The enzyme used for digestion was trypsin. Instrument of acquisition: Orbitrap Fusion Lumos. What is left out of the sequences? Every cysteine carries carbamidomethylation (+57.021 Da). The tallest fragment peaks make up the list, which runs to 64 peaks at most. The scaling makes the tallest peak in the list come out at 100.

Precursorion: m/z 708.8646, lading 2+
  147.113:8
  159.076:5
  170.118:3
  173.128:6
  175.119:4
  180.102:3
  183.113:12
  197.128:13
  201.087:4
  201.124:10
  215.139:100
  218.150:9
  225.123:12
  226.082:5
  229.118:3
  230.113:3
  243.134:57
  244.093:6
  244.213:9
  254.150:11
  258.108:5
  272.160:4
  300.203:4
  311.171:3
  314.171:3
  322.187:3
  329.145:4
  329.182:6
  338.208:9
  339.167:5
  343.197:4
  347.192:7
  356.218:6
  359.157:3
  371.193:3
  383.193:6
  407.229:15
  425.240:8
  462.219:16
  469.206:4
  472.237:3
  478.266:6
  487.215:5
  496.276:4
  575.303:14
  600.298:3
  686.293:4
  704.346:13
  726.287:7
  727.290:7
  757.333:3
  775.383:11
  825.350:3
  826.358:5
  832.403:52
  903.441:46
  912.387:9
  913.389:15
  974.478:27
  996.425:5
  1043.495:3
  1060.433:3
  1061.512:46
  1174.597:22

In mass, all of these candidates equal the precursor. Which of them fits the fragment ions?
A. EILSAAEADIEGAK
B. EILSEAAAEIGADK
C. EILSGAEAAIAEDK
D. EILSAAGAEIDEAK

Result: D, EILSAAGAEIDEAK. Matched fragment ions of the b and y series: 9 for A, 6 for B, 8 for C and 14 for D.

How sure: firm, 99%
What each peak is:
147.113 → y1
159.076 → internal SA
201.087 → internal AE
201.124 → y2-NH3
215.139 → a2
218.150 → y2
225.123 → b2-H2O
229.118 → internal ID
230.113 → internal SAA
243.134 → b2
254.150 → internal LSA-H2O
258.108 → internal GAE
272.160 → internal LSA
314.171 → internal AEI
329.145 → internal AGAE
329.182 → y3-H2O
338.208 → b3-H2O
343.197 → internal LSAA
347.192 → y3
356.218 → b3
371.193 → internal GAEI
425.240 → b4-H2O
462.219 → y4
496.276 → b5-H2O
575.303 → y5
704.346 → y6
775.383 → y7
832.403 → y8
903.441 → y9
974.478 → y10
1043.495 → y11-H2O
1061.512 → y11
1174.597 → y12